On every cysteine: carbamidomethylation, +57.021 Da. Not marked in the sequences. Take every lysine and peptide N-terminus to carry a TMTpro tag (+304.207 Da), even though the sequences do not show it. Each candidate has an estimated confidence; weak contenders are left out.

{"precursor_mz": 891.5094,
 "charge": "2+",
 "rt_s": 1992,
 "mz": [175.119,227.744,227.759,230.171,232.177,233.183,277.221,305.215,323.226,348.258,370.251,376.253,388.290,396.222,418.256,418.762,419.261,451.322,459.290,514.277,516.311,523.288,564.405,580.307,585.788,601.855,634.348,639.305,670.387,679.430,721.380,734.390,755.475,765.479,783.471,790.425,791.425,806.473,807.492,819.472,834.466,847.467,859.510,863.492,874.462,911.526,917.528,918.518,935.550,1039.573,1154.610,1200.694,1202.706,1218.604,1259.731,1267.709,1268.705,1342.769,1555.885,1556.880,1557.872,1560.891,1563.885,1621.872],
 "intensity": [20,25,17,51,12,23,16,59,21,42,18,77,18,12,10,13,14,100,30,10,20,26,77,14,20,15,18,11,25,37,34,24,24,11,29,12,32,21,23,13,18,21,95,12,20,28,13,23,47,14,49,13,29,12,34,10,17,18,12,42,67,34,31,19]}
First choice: AM(+15.99)GPGIQQDIK (99%)
Formula: C65[13C]14H134N16[15N]4O23S; Error: +2.2 ppm; Bonds covered: 9 of 10; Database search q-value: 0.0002; Protein match: Serine/threonine-protein kinase mTOR (MTOR, P42345); Precursor neutral mass: 1781.004 Da
Identified fragments:
y1+: 451.322
precursor-CH4SO++: 859.510
y2+: 564.405
b1+: 376.253
tag ion: 305.215
b9-CH4SO+: 1154.610
y5+: 935.550
a1+: 348.258
y3+: 679.430
y9+: 1259.731
b2-CH4SO+: 459.290
b6-CH4SO+: 783.471
y8+: 1202.706
b7-CH4SO+: 911.526
b2+: 523.288
b5-CH4SO+: 670.387
b5+: 734.390
y5-NH3+: 918.518
y4+: 807.492
b6+: 847.467
y6-NH3++: 516.311
y10-CH4SO+: 1342.769
y8++: 601.855
b3+: 580.307
y5-H2O+: 917.528
a6+: 819.472
b9+: 1218.604
int. PGIQ: 396.222

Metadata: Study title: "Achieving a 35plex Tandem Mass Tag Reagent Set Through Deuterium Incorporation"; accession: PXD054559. The sample was taken from Homo sapiens. The sample: material: cells. Proteins were cut into peptides with trypsin. The spectra were recorded with HCD fragmentation.